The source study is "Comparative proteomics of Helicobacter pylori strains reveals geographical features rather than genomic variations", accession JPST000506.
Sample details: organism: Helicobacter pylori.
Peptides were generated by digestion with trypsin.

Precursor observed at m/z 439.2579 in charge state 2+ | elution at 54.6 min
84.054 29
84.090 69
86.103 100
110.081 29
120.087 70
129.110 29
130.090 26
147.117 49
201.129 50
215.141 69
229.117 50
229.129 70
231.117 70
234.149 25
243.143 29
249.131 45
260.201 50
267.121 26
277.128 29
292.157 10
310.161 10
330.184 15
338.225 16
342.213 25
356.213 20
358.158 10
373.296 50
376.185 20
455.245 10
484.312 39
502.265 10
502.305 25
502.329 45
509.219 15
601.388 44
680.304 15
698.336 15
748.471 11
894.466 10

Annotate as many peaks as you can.
y1-NH3 (130.090), y1 (147.117), y4-NH3++ (243.143), a2 (249.131), y2 (260.201), b2 (277.128), VEL internal (342.213), y3 (373.296), b3 (376.185), y4-H2O (484.312), y4 (502.329), y5 (601.388), y6 (748.471)

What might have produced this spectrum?
EFVELLK [99%]

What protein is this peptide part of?
Carbamoyl phosphate synthase small chain (carA, O25835, Helicobacter pylori), residues 367 to 373.